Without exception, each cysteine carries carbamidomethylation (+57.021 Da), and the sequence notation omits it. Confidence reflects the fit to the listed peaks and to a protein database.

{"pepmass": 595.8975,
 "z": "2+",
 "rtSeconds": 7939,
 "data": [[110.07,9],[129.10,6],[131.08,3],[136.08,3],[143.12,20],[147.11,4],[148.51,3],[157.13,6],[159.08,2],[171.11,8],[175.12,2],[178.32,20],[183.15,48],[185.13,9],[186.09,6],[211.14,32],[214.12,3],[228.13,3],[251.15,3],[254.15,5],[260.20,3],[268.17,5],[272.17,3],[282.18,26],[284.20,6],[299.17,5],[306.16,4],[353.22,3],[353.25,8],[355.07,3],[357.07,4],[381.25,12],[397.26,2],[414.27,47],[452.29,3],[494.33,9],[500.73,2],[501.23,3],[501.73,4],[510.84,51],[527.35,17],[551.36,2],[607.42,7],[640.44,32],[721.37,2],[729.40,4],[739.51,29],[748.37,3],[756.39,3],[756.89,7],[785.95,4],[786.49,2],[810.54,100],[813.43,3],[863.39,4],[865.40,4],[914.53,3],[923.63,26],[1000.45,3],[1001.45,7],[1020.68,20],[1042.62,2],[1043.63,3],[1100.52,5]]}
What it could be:
1. AVPLAVLLPGLK (confident, 99%)
Modifications: none | Calculated monoisotopic mass: 1189.7798 Da | Cleavages seen: 9 of 11 | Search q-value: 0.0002 | Neutral mass: 1189.780 Da | Residues whose order the peaks leave open: A1-V2, P9-G10
Explained peaks: 810.54 y8, 510.84 y10++, 183.15 int PL-CO, 414.27 y4, 211.14 int PL, 640.44 y6, 739.51 y7, 282.18 int PLA, 923.63 y9, 143.12 a2, 1020.68 y10, 527.35 y5, 381.25 b4, 494.33 int PLAVL, 185.13 int LA, 171.11 b2, 353.25 a4, 607.42 int PLAVLL, 284.20 int LAV, 157.13 int LA-CO, 129.10 y1-H2O, 268.17 b3, 147.11 y1, 452.29 b5, 260.20 y2, 551.36 b6

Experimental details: Experimental condition: organism: Homo sapiens; method: Orbitrap Fusion Lumos, trypsin digest, EThcD. Enzyme: trypsin. Fragment ions were generated by HCD.